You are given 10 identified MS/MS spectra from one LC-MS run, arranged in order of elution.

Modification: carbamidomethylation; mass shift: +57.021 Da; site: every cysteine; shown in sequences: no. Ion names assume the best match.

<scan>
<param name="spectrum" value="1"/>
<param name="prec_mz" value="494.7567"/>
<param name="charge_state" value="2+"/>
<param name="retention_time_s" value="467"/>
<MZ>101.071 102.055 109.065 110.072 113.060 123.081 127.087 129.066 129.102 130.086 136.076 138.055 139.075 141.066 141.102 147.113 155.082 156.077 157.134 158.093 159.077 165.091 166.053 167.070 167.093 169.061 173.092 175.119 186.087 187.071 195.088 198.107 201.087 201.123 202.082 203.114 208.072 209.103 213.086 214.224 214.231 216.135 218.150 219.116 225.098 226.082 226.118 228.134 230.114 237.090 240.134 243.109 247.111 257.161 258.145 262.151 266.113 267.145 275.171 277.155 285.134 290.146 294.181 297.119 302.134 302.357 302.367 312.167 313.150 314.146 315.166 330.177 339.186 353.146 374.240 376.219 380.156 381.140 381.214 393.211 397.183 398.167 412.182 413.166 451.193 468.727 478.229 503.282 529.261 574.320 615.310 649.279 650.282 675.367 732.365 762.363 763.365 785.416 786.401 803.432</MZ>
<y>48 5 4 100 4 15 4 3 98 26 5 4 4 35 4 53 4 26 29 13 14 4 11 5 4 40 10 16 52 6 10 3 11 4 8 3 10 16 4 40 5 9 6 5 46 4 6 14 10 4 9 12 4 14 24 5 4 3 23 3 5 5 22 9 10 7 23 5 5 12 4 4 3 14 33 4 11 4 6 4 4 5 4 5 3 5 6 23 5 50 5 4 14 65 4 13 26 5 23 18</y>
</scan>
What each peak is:
147.11	y1 +K
275.17	y2 +Q
374.24	y3 +V
503.28	y4 +E
574.32	y5 +A
675.37	y6 +T
803.43	y7 +Q
186.09	b2 +AN
314.15	b3 +Q
129.10	y1-18
130.09	y1-17
257.16	y2-18
258.15	y2-17
785.42	y7-18
786.40	y7-17
393.21	y7-18^2
169.06	b2-17
297.12	b3-17
397.18	b4-18
398.17	b4-17
158.09	a2
302.13	int TAE
101.07	imm(Q)
102.06	imm(E)
Suggested sequence: ANQTAEVQK (0.99)
Formula: C40H69N13O16; Matched intensity: 46%; Residues whose order the peaks leave open: A1-N2

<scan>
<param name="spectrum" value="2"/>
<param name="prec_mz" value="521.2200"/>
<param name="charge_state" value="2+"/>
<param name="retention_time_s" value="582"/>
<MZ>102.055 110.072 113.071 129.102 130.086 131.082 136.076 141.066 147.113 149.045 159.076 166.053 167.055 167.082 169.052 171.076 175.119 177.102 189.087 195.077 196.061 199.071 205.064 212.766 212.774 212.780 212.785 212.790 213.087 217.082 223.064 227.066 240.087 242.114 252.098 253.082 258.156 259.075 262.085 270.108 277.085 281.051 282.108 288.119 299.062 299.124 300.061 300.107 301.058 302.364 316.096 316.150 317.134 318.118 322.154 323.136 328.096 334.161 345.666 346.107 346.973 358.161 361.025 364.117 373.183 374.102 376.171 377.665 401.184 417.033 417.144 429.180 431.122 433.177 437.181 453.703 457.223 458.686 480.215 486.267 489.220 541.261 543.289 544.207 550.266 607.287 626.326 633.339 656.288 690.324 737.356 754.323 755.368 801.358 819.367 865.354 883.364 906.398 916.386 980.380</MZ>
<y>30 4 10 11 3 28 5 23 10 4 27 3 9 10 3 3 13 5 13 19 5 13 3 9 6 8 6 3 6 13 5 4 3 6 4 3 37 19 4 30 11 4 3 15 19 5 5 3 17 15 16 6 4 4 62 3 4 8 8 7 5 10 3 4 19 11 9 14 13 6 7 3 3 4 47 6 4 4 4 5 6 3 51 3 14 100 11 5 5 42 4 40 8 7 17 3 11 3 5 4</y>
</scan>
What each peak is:
175.12	y1 +R
322.15	y2 +M(+15.99)
437.18	y3 +D
550.27	y4 +L
607.29	y5 +G
754.32	y6 +M(+15.99)
377.67	y6^2
883.36	y7 +E
159.08	b2 +AS
288.12	b3 +E
258.16	y2-64
373.18	y3-64
486.27	y4-64
543.29	y5-64
690.32	y6-64
345.67	y6-64^2
819.37	y7-64
865.35	y7-18
433.18	y7-18^2
906.40	y8-64
141.07	b2-18
270.11	b3-18
417.14	b4-18
541.26	b6-64
656.29	b7-64
131.08	a2
489.22	precursor-64^2
346.11	int SEM(+15.99)-18
364.12	int SEM(+15.99)
102.06	imm(E)
Suggested sequence: ASEM(+15.99)GLDM(+15.99)R (0.99)
Formula: C39H68N12O17S2; Matched intensity: 58%; Residues whose order the peaks leave open: A1-S2

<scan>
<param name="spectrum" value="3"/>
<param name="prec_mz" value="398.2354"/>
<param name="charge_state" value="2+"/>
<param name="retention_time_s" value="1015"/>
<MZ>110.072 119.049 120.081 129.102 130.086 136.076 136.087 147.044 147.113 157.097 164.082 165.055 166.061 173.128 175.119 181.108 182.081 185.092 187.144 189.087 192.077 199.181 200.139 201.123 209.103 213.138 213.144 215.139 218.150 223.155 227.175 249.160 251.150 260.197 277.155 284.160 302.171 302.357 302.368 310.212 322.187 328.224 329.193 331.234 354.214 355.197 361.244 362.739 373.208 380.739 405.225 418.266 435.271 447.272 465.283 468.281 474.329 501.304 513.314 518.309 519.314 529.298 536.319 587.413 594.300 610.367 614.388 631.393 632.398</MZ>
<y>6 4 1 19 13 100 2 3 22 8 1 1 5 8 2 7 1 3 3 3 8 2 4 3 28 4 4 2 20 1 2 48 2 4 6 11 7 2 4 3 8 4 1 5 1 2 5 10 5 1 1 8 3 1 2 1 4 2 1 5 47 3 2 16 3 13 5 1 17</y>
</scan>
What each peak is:
147.11	y1 +K
218.15	y2 +A
331.23	y3 +I
418.27	y4 +S
519.31	y5 +T
632.40	y6 +L
277.16	b2 +YL
129.10	y1-18
130.09	y1-17
200.14	y2-18
201.12	y2-17
501.30	y5-18
614.39	y6-18
249.16	a2
187.14	int LT-28
189.09	int TS
215.14	int LT
284.16	int LTS-18
302.17	int LTS
373.21	int TSIA
136.08	imm(Y)
Suggested sequence: YLTSIAK (0.99)
Formula: C37H62N8O11; Matched intensity: 63%; Residues whose order the peaks leave open: none
Looks chimeric with: AHLITLK [z=2] - b2 209.10, y2 260.20, b3 322.19, y3 361.24, b4 435.27, y4 474.33, b5 536.32, y5 587.41

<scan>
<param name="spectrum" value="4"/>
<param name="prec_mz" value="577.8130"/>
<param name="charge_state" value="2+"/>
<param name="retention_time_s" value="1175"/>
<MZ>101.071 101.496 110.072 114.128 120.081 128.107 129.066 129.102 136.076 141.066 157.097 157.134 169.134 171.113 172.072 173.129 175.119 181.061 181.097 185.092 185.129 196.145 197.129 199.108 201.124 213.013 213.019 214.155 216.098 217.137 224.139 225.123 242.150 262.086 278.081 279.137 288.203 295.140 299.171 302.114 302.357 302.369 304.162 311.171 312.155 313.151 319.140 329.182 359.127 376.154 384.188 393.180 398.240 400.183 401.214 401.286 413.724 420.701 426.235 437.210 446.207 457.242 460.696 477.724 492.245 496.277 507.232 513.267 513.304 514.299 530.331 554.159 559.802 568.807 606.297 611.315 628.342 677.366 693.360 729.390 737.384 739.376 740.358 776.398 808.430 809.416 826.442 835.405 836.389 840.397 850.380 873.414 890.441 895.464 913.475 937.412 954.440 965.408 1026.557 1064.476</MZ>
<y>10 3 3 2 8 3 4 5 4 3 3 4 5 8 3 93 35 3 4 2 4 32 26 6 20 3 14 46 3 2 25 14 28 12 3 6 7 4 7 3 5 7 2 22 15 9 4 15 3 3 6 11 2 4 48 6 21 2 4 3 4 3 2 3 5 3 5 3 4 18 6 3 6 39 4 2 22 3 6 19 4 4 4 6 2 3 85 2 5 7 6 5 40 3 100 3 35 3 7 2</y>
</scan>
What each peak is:
175.12	y1 +R
304.16	y2 +E
401.21	y3 +P
514.30	y4 +L
628.34	y5 +N
729.39	y6 +T
826.44	y7 +P
413.72	y7^2
913.48	y8 +S
457.24	y8^2
1026.56	y9 +L
242.15	b2 +QL
329.18	b3 +S
426.24	b4 +P
384.19	y3-17
611.32	y5-17
808.43	y7-18
809.42	y7-17
895.46	y8-18
224.14	b2-18
225.12	b2-17
311.17	b3-18
312.16	b3-17
737.38	b7-17
101.07	a1
214.16	a2
398.24	a4
568.81	precursor-18^2
157.10	int SP-28
171.11	int PT-28
173.13	int LS-28
181.10	int PT-18
185.09	int SP
199.11	int PT
201.12	int LS
216.10	int TN
295.14	int PTN-18
313.15	int PTN
400.18	int SPTN
Suggested sequence: QLSPTNLPER (0.99)
Formula: C49H83N15O17; Matched intensity: 66%; Residues whose order the peaks leave open: none

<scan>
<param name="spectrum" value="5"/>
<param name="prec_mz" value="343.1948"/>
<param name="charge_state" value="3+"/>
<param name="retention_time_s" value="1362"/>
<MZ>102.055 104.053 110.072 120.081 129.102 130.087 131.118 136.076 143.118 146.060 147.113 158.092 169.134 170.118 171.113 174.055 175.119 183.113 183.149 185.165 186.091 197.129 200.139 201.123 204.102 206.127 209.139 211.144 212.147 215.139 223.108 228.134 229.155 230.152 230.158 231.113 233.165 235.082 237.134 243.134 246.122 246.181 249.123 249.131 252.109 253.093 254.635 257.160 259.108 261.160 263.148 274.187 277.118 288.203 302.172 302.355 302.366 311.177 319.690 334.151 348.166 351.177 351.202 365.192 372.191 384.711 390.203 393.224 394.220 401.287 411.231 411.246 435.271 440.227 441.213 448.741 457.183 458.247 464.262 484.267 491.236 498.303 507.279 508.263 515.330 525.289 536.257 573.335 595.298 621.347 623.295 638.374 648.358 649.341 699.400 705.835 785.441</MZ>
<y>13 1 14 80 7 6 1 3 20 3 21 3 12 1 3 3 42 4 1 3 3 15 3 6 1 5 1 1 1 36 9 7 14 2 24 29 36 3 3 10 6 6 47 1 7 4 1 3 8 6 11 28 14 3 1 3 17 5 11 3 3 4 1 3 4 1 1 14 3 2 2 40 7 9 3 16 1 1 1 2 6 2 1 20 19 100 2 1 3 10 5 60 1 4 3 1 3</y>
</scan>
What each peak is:
175.12	y1 +R
274.19	y2 +V
411.25	y3 +H
206.13	y3^2
525.29	y4 +N
263.15	y4^2
638.37	y5 +L
319.69	y5^2
785.44	y6 +F
393.22	y6^2
243.13	b2 +IE
390.20	b3 +F
158.09	y1-17
257.16	y2-17
394.22	y3-17
507.28	y4-18
508.26	y4-17
254.64	y4-17^2
621.35	y5-17
311.18	y5-17^2
384.71	y6-17^2
448.74	y7-18^2
372.19	b3-18
215.14	a2
200.14	int LN-28
209.14	int HV-28
228.13	int LN
233.17	int FL-28
237.13	int HV
249.12	int EF-28
252.11	int NH
259.11	int EF-18
261.16	int FL
277.12	int EF
351.18	int NHV
365.19	int LNH
464.26	int LNHV
102.06	imm(E)
110.07	imm(H)
120.08	imm(F)
Suggested sequence: IEFLNHVR (0.99)
Formula: C47H74N14O12; Matched intensity: 68%; Residues whose order the peaks leave open: I1-E2

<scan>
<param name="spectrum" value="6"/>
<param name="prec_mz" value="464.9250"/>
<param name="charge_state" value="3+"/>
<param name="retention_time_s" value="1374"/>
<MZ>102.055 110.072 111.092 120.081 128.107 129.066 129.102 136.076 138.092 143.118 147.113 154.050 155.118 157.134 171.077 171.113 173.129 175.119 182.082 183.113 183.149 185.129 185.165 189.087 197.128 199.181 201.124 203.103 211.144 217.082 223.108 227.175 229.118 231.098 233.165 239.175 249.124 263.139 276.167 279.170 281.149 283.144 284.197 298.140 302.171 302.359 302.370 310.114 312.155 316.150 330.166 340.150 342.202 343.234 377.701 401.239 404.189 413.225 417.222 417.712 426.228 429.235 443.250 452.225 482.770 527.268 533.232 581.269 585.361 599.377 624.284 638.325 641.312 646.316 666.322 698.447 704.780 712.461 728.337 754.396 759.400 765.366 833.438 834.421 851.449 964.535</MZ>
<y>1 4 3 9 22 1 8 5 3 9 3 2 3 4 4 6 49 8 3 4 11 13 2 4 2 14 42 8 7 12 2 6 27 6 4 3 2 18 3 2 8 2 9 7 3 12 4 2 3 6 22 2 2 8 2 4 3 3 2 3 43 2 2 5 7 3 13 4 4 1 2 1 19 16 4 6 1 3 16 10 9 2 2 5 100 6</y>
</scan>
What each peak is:
175.12	y1 +R
276.17	y2 +T
413.23	y3 +H
527.27	y4 +N
641.31	y5 +N
754.40	y6 +L
377.70	y6^2
851.45	y7 +P
426.23	y7^2
964.54	y8 +I
482.77	y8^2
201.12	b2 +VT
316.15	b3 +D
429.24	b4 +I
624.28	y5-17
312.16	y5-18^2
833.44	y7-18
834.42	y7-17
417.22	y7-18^2
417.71	y7-17^2
183.11	b2-18
298.14	b3-18
173.13	a2
401.24	a4
183.15	int IP-28
189.09	int TD-28
199.18	int II-28
211.14	int IP
217.08	int TD
227.18	int II
229.12	int DI
330.17	int TDI
342.20	int DII
443.25	int TDII
110.07	imm(H)
Suggested sequence: VTDIIPLNNHTR (0.99)
Formula: C60H101N19O19; Matched intensity: 61%; Residues whose order the peaks leave open: V1-T2

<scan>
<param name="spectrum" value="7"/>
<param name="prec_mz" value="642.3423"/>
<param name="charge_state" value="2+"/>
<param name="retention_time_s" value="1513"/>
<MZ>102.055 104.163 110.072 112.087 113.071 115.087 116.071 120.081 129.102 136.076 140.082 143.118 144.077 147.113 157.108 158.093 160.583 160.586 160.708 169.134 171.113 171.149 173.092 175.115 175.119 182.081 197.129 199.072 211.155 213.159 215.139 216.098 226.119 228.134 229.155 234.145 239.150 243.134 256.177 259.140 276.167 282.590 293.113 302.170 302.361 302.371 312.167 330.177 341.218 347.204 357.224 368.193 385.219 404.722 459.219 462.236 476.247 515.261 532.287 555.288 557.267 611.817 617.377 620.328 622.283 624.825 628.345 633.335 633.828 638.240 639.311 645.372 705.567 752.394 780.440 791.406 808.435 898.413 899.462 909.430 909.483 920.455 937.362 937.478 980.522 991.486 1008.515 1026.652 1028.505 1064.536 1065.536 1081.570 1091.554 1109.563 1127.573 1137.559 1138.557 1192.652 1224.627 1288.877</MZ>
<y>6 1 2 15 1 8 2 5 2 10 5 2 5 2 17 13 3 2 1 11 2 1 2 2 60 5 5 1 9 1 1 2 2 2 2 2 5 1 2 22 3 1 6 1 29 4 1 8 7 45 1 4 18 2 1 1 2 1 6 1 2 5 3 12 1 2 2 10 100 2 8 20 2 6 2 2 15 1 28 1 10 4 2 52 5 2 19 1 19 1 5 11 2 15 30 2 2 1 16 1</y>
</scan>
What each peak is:
175.12	y1 +R
276.17	y2 +T
347.20	y3 +A
476.25	y4 +E
639.31	y5 +Y
752.39	y6 +I
899.46	y7 +F
1028.51	y8 +E
1127.57	y9 +V
256.18	b2 +RV
385.22	b3 +E
532.29	b4 +F
645.37	b5 +I
808.44	b6 +Y
404.72	b6^2
937.48	b7 +E
1008.52	b8 +A
1109.56	b9 +T
555.29	b9^2
157.11	y1-18
158.09	y1-17
259.14	y2-17
330.18	y3-17
459.22	y4-17
622.28	y5-17
239.15	b2-17
368.19	b3-17
515.26	b4-17
628.35	b5-17
791.41	b6-17
920.46	b7-17
991.49	b8-17
1091.55	b9-18
357.22	a3
617.38	a5
780.44	a6
909.48	a7
980.52	a8
1081.57	a9
633.34	precursor-18^2
633.83	precursor-17^2
173.09	int AT
293.11	int YE
102.06	imm(E)
112.09	imm(R-17)
120.08	imm(F)
136.08	imm(Y)
Suggested sequence: RVEFIYEATR (0.99)
Formula: C58H90N16O17; Matched intensity: 76%; Residues whose order the peaks leave open: none

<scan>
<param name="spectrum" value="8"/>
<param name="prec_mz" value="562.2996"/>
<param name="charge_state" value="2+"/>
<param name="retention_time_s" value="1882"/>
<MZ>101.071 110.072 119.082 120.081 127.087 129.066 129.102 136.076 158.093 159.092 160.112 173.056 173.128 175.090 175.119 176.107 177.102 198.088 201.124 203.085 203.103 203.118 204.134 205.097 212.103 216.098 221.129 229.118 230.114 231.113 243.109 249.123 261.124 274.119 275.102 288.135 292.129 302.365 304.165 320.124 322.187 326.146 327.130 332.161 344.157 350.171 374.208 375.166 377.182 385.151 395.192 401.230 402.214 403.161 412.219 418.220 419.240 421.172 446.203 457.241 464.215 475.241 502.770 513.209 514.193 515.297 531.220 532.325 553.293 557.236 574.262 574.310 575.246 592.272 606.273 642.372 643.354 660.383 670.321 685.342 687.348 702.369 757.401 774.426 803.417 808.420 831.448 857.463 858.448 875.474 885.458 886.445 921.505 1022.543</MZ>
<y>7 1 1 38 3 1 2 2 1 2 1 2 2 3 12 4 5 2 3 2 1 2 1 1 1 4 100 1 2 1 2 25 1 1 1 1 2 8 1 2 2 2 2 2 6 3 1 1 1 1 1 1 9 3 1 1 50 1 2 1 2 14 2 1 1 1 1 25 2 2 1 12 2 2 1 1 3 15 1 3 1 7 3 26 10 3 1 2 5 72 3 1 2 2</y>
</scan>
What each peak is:
175.12	y1 +R
322.19	y2 +F
419.24	y3 +P
532.33	y4 +L
660.38	y5 +Q
774.43	y6 +N
875.47	y7 +T
1022.54	y8 +F
249.12	b2 +TF
350.17	b3 +T
464.22	b4 +N
592.27	b5 +Q
158.09	y1-17
401.23	y3-18
402.21	y3-17
515.30	y4-17
643.35	y5-17
757.40	y6-17
857.46	y7-18
858.45	y7-17
502.77	y8-18^2
231.11	b2-18
332.16	b3-18
446.20	b4-18
574.26	b5-18
575.25	b5-17
687.35	b6-18
221.13	a2
553.29	precursor-18^2
198.09	int TN-18
216.10	int TN
243.11	int NQ
326.15	int TNQ-18
344.16	int TNQ
457.24	int TNQL
101.07	imm(Q)
120.08	imm(F)
Suggested sequence: TFTNQLPFR (0.99)
Formula: C52H78N14O14; Matched intensity: 75%; Residues whose order the peaks leave open: none

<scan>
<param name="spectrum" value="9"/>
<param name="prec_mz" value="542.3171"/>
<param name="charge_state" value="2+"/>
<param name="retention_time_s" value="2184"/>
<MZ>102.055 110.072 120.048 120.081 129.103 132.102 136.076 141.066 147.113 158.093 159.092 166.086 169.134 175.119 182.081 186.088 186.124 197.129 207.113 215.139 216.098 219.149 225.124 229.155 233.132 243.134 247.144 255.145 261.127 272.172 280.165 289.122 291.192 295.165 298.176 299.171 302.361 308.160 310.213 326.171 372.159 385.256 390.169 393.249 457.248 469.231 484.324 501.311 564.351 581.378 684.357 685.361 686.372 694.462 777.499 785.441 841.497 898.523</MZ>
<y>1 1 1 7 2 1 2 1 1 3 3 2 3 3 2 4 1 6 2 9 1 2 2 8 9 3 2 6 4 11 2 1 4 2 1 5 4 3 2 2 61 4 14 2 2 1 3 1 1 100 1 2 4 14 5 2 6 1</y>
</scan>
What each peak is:
175.12	y1 +R
272.17	y2 +P
385.26	y3 +I
484.32	y4 +V
581.38	y5 +P
291.19	y5^2
694.46	y6 +I
841.50	y7 +M(+15.99)
243.13	b2 +EL
390.17	b3 +M(+15.99)
158.09	y1-17
255.15	y2-17
564.35	y5-17
777.50	y7-64
225.12	b2-18
326.17	b3-64
372.16	b3-18
102.06	a1
215.14	a2
169.13	int PV-28
197.13	int PV
233.13	int LM(+15.99)-28
261.13	int LM(+15.99)
310.21	int IPV
457.25	int M(+15.99)IPV
Suggested sequence: ELM(+15.99)IPVIPR (0.99)
Formula: C49H86N12O13S; Matched intensity: 78%; Residues whose order the peaks leave open: E1-L2

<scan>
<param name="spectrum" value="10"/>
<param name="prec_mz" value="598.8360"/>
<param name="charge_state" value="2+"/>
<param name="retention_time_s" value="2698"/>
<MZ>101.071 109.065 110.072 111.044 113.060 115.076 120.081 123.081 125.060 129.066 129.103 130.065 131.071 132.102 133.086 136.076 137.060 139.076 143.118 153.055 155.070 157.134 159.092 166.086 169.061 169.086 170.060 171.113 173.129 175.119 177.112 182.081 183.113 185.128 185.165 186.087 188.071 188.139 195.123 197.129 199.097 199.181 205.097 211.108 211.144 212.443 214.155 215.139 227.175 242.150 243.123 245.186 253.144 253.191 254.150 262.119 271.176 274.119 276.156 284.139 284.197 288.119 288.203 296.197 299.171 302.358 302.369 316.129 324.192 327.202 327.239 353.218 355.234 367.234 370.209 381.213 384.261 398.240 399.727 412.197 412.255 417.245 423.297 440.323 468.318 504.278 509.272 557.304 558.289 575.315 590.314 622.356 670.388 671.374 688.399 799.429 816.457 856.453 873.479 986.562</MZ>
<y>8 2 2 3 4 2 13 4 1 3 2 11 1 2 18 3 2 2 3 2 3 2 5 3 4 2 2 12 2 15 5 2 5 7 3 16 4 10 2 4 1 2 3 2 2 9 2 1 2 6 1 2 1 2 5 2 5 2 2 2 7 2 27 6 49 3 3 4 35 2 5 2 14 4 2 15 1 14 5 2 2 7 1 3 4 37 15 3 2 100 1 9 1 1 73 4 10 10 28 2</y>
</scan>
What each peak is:
175.12	y1 +R
288.20	y2 +I
417.25	y3 +E
504.28	y4 +S
575.32	y5 +A
688.40	y6 +I
816.46	y7 +Q
873.48	y8 +G
986.56	y9 +L
211.11	b2 +(-17.03)-QV
324.19	b3 +L
381.21	b4 +G
509.27	b5 +Q
622.36	b6 +I
271.18	y2-17
557.30	y5-18
558.29	y5-17
670.39	y6-18
671.37	y6-17
799.43	y7-17
399.73	y7-18^2
856.45	y8-17
183.11	a2
296.20	a3
353.22	a4
143.12	int LG-28
157.13	int IA-28
171.11	int LG
185.13	int IA
186.09	int GQ
214.16	int QI-28
242.15	int QI
288.12	int ASE
299.17	int LGQ
370.21	int GQIA
398.24	int VLGQ
412.26	int LGQI
101.07	imm(Q)
Suggested sequence: (-17.03)-QVLGQIASEIR (0.99)
Formula: C52H89N15O17; Matched intensity: 71%; Residues whose order the peaks leave open: Q1-V2

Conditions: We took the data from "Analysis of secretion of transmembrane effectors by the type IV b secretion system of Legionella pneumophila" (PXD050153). The sample analysed here came from Legionella pneumophila. Cleavage enzyme: trypsin. Fragment spectra were generated by HCD and measured on Q Exactive.